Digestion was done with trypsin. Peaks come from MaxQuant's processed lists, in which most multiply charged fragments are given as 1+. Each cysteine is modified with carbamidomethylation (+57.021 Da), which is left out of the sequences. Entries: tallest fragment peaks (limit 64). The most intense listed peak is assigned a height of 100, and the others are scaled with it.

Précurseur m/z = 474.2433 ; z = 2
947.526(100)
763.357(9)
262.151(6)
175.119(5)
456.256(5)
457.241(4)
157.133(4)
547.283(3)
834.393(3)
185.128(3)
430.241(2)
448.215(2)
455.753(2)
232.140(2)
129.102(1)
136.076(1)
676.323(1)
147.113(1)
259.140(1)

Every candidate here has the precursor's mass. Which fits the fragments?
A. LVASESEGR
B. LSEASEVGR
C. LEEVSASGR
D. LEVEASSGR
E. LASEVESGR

Pick E, LASEVESGR. Series b and y, matched ions: 4 for A, 4 for B, 3 for C, 3 for D and 8 for E.

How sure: 99%
Identified fragments:
* 175.119 = y1+
* 232.140 = y2+
* 448.215 = y4+
* 547.283 = y5+
* 676.323 = y6+
* 763.357 = y7+
* 834.393 = y8+
* 185.128 = b2+
* 157.133 = a2+